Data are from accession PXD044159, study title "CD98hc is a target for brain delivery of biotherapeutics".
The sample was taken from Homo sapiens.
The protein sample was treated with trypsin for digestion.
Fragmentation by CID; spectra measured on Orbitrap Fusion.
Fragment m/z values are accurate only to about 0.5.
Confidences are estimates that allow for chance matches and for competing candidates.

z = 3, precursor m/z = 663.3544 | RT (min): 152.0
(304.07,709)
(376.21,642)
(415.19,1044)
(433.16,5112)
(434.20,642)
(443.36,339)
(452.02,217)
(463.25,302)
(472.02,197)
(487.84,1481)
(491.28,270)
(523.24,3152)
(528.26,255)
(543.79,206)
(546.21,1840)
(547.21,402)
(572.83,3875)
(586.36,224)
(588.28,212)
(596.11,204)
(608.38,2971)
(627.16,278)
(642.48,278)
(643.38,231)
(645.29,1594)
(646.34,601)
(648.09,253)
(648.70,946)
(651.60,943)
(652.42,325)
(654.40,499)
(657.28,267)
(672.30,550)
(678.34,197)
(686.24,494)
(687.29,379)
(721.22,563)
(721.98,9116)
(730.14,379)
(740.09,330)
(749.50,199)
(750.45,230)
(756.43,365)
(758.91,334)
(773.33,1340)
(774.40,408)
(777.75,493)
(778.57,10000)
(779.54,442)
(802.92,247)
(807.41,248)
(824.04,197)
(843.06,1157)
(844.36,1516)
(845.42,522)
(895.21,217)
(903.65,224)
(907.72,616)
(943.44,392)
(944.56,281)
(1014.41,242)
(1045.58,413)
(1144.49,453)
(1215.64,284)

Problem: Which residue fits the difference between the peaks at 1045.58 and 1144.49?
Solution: Here the gap is 98.91, a match for valine (V) with its residue mass of 99.07.

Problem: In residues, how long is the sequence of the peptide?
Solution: Peptide length = 16 residues.

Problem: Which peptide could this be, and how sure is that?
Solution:
1. [+229.1629]-SLEQSEAAVAQVLEER [0.99]

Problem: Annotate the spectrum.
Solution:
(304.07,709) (y2)
(376.21,642) (?)
(415.19,1044) (y3-H2O)
(433.16,5112) (y3)
(434.20,642) (y3 isotope)
(443.36,339) (?)
(452.02,217) (?)
(463.25,302) (?)
(472.02,197) (?)
(487.84,1481) (b7 2+)
(491.28,270) (?)
(523.24,3152) (b8 2+)
(528.26,255) (y4-H2O)
(543.79,206) (?)
(546.21,1840) (y4)
(547.21,402) (y4 isotope)
(572.83,3875) (b9 2+)
(586.36,224) (?)
(588.28,212) (?)
(596.11,204) (?)
(608.38,2971) (b10 2+)
(627.16,278) (?)
(642.48,278) (?)
(643.38,231) (?)
(645.29,1594) (y5)
(646.34,601) (y5 isotope)
(648.09,253) (?)
(648.70,946) (?)
(651.60,943) (y12 2+)
(652.42,325) (?)
(654.40,499) (?)
(657.28,267) (?)
(672.30,550) (b11 2+)
(678.34,197) (?)
(686.24,494) (?)
(687.29,379) (?)
(721.22,563) (?)
(721.98,9116) (b12 2+)
(730.14,379) (?)
(740.09,330) (?)
(749.50,199) (?)
(750.45,230) (?)
(756.43,365) (?)
(758.91,334) (?)
(773.33,1340) (y6)
(774.40,408) (?)
(777.75,493) (?)
(778.57,10000) (b13 2+)
(779.54,442) (?)
(802.92,247) (?)
(807.41,248) (?)
(824.04,197) (?)
(843.06,1157) (b14 2+)
(844.36,1516) (y7)
(845.42,522) (y7 isotope)
(895.21,217) (?)
(903.65,224) (?)
(907.72,616) (?)
(943.44,392) (y8)
(944.56,281) (y8 isotope)
(1014.41,242) (y9)
(1045.58,413) (b8)
(1144.49,453) (b9)
(1215.64,284) (b10)

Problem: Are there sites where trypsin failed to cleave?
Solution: Missed sites: 0.